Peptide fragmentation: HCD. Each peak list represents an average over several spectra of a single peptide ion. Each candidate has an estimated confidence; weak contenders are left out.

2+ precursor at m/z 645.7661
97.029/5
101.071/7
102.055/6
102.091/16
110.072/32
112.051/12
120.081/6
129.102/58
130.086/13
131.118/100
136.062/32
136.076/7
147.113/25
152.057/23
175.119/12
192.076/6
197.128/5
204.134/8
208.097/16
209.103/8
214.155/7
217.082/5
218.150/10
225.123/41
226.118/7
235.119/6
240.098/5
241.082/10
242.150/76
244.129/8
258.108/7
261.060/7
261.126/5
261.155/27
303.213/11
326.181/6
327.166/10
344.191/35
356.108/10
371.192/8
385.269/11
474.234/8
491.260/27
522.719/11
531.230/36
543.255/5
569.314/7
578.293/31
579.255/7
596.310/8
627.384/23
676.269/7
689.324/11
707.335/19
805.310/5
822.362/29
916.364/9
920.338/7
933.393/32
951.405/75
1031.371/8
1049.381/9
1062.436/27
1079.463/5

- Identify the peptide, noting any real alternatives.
  LQEDESFT[Phospho]NK
Posterior probability: 0.95

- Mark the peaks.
  y1 at 147.113; y2 at 261.155; y5 at 676.269; y6 at 805.310; y7 at 920.338; y8 at 1049.381; b2 at 242.150; b3 at 371.192; y1-18 at 129.102; y1-17 at 130.086; y2-17 at 244.129; y3-98 at 344.191; y4-98 at 491.260; y5-98 at 578.293; y6-98 at 707.335; y7-98 at 822.362; y8-98 at 951.405; y8-18 at 1031.371; y9-98 at 1079.463; b2-17 at 225.123; a2 at 214.155; internal ES at 217.082; internal QE-18 at 240.098; internal QE at 258.108; imm. Q at 101.071; imm. E at 102.055; imm. F at 120.081

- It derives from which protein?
  Cysteine synthase A (cysK, P0ABK5), residues 284 to 293.

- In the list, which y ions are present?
  y1, y2, y5, y6, y7 and y8.